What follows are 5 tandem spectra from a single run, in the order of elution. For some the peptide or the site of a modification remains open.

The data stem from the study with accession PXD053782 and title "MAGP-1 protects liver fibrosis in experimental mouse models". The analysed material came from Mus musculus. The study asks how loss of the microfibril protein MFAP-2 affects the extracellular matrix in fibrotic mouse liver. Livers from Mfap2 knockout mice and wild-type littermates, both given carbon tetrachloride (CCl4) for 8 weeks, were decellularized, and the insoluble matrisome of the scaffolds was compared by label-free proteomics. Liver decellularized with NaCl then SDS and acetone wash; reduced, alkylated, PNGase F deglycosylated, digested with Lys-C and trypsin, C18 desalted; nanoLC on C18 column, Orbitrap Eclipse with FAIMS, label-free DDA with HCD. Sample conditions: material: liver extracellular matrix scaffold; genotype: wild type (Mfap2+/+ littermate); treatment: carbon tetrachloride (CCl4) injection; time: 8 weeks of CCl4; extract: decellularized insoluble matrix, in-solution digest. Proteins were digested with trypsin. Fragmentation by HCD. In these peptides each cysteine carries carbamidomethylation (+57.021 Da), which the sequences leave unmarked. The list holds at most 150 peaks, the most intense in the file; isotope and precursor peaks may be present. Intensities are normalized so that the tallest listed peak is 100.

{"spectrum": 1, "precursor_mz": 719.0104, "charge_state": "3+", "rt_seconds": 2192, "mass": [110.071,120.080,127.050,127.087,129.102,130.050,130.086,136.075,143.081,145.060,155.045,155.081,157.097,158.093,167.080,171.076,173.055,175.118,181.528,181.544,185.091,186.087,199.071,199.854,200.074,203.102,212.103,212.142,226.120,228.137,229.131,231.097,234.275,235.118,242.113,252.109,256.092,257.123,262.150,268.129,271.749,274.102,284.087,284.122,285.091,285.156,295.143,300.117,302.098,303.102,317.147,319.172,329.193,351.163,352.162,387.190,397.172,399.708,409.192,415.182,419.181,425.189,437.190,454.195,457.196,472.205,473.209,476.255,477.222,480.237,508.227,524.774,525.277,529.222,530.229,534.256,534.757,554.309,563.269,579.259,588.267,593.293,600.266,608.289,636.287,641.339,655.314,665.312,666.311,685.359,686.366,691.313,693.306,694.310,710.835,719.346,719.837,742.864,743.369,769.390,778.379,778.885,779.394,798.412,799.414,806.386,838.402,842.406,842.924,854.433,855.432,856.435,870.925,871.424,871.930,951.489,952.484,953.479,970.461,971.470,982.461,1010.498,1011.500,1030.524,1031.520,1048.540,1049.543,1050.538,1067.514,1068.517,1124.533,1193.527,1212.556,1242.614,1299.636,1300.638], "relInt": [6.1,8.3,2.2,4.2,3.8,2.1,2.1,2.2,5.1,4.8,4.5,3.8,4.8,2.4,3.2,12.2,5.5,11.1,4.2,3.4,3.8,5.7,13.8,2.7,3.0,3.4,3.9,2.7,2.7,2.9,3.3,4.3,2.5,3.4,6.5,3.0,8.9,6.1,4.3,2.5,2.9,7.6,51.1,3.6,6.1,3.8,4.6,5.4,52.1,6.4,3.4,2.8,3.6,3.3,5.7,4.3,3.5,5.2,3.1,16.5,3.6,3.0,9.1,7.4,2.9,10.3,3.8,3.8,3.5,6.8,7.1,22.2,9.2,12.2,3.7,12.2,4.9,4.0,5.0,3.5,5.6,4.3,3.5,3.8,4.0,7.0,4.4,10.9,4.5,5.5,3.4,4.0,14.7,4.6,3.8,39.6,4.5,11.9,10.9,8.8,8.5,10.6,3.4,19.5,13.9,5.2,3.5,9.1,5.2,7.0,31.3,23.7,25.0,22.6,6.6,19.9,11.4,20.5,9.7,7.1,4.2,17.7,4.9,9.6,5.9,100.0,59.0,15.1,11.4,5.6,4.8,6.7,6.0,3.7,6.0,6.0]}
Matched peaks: y(1) = 175.118, y(2) = 262.150, y(8) = 854.433, y(9) = 951.489, y(9)^2 = 476.255, y(10) = 1048.540, y(10)^2 = 524.774, y(11)^2 = 593.293, y(12) = 1242.614, y(13) = 1299.636, y(15)^2 = 742.864, y(16)^2 = 778.379, y(18)^2 = 842.406, y(19)^2 = 870.925, b(2) = 173.055, b(3) = 302.098, b(4) = 415.182, b(5) = 472.205, b(6) = 529.222, b(7) = 600.266, y(1)-NH3 = 158.093, y(10)-H2O = 1030.524, y(16)-H2O^2 = 769.390, b(2)-H2O = 155.045, b(3)-H2O = 284.087, b(4)-H2O = 397.172, b(5)-H2O = 454.195, a(2) = 145.060, a(3) = 274.102, a(4) = 387.190, internal PG-CO = 127.087, internal AA = 143.081, internal PG = 155.081, internal GQ = 186.087, internal HP = 235.118, internal GGH = 252.109, internal AGQ = 257.123, imm(H) = 110.071, imm(Y) = 136.075, b(3)-H2O 13C = 285.091, b(3) 13C = 303.102, b(5) 13C = 473.209, y(10)^2 13C = 525.277, b(6) 13C = 530.229, y(15)^2 13C = 743.369, y(16)^2 13C = 778.885, y(19)^2 13C = 871.424, y(19)^2 13C2 = 871.930, y(9) 13C = 952.484, y(10)-H2O 13C = 1031.520, y(10) 13C = 1049.543, y(10) 13C2 = 1050.538, y(13) 13C = 1300.638
Ranked matches:
#1 [+27.9949]-GSELGGAAGQGGHPPGYTSLASR	75%
#2 GS[+27.9949]ELGGAAGQGGHPPGYTSLASR	10%
Localization is not certain.
Taxon: Mus musculus

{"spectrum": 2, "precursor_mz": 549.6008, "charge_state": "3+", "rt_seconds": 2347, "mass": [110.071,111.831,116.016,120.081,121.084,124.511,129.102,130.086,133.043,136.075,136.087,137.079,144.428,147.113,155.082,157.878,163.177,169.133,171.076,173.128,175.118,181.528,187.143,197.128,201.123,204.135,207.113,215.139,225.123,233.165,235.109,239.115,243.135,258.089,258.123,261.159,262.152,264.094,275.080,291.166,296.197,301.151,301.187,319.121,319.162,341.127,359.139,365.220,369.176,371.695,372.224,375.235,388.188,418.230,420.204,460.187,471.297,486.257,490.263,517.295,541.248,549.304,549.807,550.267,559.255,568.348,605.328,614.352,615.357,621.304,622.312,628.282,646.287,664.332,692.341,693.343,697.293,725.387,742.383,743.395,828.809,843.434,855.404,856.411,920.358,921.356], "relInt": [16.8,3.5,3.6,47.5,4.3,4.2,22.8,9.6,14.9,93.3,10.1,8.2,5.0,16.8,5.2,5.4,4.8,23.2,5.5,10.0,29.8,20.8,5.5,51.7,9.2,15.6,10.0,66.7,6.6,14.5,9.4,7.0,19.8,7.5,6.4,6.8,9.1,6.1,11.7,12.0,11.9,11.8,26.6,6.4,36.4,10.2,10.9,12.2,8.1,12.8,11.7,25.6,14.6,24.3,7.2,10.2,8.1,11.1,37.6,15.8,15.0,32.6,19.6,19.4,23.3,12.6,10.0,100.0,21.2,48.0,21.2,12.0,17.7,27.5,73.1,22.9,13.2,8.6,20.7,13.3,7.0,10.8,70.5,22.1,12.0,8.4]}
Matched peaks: y(1) = 147.113, y(2) = 204.135, y(3) = 319.162, y(4) = 418.230, y(5) = 517.295, y(6) = 614.352, b(3) = 359.139, b(4) = 460.187, b(5) = 559.255, b(6) = 646.287, b(8) = 920.358, y(1)-H2O = 129.102, y(1)-NH3 = 130.086, y(3)-H2O = 301.151, b(3)-H2O = 341.127, b(5)-H2O = 541.248, b(6)-H2O = 628.282, internal PVV = 296.197, imm(C(cam)) = 133.043, y(6) 13C = 615.357, b(8) 13C = 921.356
Ranked matches:
#1 TPCTVSCNIPVVS[+27.9949]GK	90%
Modified residues: formylation on S13
Molecular formula: C68H115N19O24S2
Mass error: +0.1 ppm
Taxon: Mus musculus
Order taken from the database: T1-C3, C7-N8

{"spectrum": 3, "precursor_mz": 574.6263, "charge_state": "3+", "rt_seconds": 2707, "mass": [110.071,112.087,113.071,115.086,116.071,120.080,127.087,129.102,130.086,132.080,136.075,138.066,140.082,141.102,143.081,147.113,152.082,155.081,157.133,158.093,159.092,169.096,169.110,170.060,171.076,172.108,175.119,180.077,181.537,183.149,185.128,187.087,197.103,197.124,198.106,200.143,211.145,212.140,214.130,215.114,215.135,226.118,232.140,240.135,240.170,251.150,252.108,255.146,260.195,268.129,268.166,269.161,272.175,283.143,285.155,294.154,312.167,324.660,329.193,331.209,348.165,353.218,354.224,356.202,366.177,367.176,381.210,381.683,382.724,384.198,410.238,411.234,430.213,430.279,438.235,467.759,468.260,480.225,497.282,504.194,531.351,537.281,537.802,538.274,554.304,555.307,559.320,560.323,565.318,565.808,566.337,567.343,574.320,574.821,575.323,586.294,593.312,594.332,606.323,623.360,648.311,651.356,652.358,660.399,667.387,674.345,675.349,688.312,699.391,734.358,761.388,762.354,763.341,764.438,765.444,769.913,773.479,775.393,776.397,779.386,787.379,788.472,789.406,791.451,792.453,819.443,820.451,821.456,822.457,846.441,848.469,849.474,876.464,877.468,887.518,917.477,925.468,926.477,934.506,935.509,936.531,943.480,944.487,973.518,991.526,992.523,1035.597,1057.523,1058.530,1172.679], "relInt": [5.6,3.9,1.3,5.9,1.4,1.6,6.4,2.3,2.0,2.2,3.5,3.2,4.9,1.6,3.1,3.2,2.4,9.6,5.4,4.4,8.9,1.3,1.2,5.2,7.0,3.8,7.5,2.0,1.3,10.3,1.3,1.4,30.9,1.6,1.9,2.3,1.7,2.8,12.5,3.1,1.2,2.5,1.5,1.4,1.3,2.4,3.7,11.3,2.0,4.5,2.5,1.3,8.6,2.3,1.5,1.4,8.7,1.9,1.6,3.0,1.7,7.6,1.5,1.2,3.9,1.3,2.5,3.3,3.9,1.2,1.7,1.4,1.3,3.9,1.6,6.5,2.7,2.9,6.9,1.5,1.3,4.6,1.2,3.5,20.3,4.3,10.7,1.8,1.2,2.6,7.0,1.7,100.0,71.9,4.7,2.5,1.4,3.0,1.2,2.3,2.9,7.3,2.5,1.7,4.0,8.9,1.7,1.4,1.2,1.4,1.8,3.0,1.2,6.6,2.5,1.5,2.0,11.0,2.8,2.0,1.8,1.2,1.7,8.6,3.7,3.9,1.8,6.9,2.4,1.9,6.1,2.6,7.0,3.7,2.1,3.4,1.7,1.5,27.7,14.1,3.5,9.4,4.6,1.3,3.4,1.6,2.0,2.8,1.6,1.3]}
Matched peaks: y(1) = 175.119, y(2) = 232.140, y(3) = 331.209, y(4) = 430.279, y(5) = 559.320, y(6) = 674.345, y(7) = 775.393, y(8) = 846.441, y(9) = 943.480, y(10) = 1057.523, b(6) = 779.386, y(1)-NH3 = 158.093, y(2)-H2O = 214.130, y(2)-NH3 = 215.114, y(9)-H2O = 925.468, b(6)-NH3 = 762.354, b(6)-NH3^2 = 381.683, b(7)-NH3^2 = 430.213, a(2) = 272.175, internal DIH = 366.177, imm(H) = 110.071, imm(R-NH3) = 112.087, imm(W) = 159.092, y(2)-H2O 13C = 215.135, y(5) 13C = 560.323, y(6) 13C = 675.349, y(7) 13C = 776.397, y(9)-H2O 13C = 926.477, y(9) 13C = 944.487, y(10) 13C = 1058.530
Ranked matches:
#1 WIDIHNPATN[+0.9840]EVVGR	99%
Modified residues: deamidation on N10
Molecular formula: C76H116N22O24
Mass error: +2.2 ppm
Taxon: Mus musculus
Order taken from the database: W1-H5

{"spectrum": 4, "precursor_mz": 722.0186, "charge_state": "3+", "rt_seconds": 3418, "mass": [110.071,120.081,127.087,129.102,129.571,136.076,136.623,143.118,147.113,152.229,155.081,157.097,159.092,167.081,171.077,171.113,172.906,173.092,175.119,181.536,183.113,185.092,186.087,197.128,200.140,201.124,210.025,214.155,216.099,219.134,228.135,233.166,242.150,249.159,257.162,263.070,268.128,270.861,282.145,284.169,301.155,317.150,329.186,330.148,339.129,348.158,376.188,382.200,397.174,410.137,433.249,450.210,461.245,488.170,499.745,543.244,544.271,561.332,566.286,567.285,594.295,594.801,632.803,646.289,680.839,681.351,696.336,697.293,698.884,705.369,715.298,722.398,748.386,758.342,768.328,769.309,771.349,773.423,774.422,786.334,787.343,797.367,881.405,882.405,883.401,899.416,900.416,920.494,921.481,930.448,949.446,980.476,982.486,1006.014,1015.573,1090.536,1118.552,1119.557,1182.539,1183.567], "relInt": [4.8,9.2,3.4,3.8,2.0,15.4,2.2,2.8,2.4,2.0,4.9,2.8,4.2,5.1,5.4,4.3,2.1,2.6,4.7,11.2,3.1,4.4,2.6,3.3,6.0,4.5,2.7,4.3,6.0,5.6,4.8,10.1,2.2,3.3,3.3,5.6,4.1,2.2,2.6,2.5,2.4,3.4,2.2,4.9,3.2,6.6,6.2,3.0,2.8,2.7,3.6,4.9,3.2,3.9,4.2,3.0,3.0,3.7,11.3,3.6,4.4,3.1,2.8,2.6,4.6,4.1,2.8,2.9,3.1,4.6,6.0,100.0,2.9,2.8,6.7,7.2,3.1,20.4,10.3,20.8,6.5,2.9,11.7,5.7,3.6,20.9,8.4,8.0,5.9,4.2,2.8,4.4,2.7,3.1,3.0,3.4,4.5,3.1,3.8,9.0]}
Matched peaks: y(2) = 219.134, y(3) = 382.200, y(5) = 566.286, b(2) = 228.135, b(5) = 543.244, b(7) = 715.298, b(8) = 786.334, b(9) = 899.416, b(13) = 1183.567, y(2)-H2O = 201.124, b(3)-NH3 = 282.145, b(4)-NH3 = 397.174, b(8)-H2O = 768.328, b(8)-NH3 = 769.309, b(9)-H2O = 881.405, b(10)-H2O = 980.476, a(2) = 200.140, a(8) = 758.342, internal AGG = 186.087, internal GGVS = 301.155, internal SQT = 317.150, internal PSY-H2O = 330.148, internal PSY = 348.158, internal PSYL = 461.245, imm(Y) = 136.076, y(5) 13C = 567.285, b(8) 13C = 787.343, b(9)-H2O 13C = 882.405, b(9)-H2O 13C2 = 883.401, b(9) 13C = 900.416
Ranked matches:
#1 QVADEGDALVAGGVSQTPSYLS	90%
Modified residues: none
Molecular formula: C92H146N24O36
Mass error: +0.4 ppm
Order taken from the database: Q1-V2, A3-E5, G6-D7, V10-G13, V14-T17, P18-S19, L21-S22

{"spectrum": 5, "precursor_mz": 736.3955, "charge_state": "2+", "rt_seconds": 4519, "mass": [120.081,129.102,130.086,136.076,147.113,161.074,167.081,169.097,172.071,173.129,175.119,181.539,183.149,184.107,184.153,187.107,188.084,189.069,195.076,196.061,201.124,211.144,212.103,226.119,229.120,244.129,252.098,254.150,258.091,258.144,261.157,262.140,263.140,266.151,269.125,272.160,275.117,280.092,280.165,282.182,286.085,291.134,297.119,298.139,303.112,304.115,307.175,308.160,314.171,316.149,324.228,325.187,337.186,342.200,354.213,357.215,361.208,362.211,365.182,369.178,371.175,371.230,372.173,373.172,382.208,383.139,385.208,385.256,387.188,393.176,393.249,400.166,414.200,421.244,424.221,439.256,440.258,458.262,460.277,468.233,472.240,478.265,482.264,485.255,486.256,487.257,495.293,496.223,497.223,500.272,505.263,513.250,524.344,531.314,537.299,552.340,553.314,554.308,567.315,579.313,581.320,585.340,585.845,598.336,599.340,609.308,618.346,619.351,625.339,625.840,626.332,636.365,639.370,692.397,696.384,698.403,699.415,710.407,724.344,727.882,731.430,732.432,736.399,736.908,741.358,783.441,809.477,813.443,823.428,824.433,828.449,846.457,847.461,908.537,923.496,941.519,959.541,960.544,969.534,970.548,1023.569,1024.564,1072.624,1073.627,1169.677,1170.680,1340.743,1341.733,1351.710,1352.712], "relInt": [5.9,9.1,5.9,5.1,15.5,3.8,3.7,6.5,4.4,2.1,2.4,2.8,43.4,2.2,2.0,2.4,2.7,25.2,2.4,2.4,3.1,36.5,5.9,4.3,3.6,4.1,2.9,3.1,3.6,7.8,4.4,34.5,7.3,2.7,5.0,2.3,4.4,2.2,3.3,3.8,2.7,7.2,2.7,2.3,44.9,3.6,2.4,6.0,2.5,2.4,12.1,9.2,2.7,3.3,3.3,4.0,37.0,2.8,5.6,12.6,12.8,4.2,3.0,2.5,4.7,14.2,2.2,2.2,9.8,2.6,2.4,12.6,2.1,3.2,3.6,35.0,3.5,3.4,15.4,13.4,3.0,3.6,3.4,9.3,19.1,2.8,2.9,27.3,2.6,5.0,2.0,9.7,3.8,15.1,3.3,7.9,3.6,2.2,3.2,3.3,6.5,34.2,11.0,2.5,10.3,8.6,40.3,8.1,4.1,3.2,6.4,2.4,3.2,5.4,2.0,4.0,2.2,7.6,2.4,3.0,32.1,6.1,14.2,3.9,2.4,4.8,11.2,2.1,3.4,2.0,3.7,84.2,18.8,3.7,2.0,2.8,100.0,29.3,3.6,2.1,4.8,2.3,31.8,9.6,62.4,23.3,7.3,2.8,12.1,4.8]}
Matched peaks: y(1) = 147.113, y(2) = 262.140, y(3) = 361.208, y(4) = 460.277, y(5) = 531.314, y(6) = 618.346, y(7) = 731.430, y(8) = 846.457, y(9) = 959.541, y(10) = 1072.624, y(11) = 1169.677, y(11)^2 = 585.340, y(13) = 1340.743, b(2) = 189.069, b(3) = 303.112, b(4) = 400.166, b(5) = 513.250, b(6) = 626.332, b(7) = 741.358, y(1)-H2O = 129.102, y(1)-NH3 = 130.086, y(2)-H2O = 244.129, y(7)-H2O^2 = 357.215, y(8)-H2O = 828.449, b(3)-NH3 = 286.085, b(4)-NH3 = 383.139, b(5)-NH3 = 496.223, b(6)-NH3 = 609.308, a(2) = 161.074, a(3) = 275.117, a(4) = 372.173, a(5) = 485.255, a(6) = 598.336, p-NH3^2 = 727.882, p^2 = 736.399, internal GN = 172.071, internal IS-CO = 173.129, internal PL-CO = 183.149, internal NP-CO = 184.107, internal IS = 201.124, internal PL = 211.144, internal NP = 212.103, internal LD = 229.120, internal ISA-H2O = 254.150, internal SAV = 258.144, internal GNP = 269.125, internal ISA = 272.160, internal DIS-H2O = 298.139, internal VVD = 314.171, internal DIS = 316.149, internal PLL = 324.228, internal NPL = 325.187, internal LLD = 342.200, internal ISAV = 371.230, internal GNPL = 382.208, internal AVVD = 385.208, internal DISA = 387.188, internal PLLD = 439.256, internal PLLDI = 552.340, internal PLLDIS = 639.370, internal PL-CO 13C = 184.153, b(3) 13C = 304.115, y(3) 13C = 362.211, internal PLLD 13C = 440.258, b(5)-NH3 13C = 497.223, y(11)^2 13C = 585.845, y(6) 13C = 619.351, y(7) 13C = 732.432, y(8) 13C = 847.461, y(9) 13C = 960.544, y(10) 13C = 1073.627, y(11) 13C = 1170.680
Ranked matches:
#1 MGNPLLDISAVVDK	99%
Modified residues: none
Molecular formula: C64H110N16O21S
Mass error: +0.8 ppm
Taxon: Mus musculus
Order taken from the database: none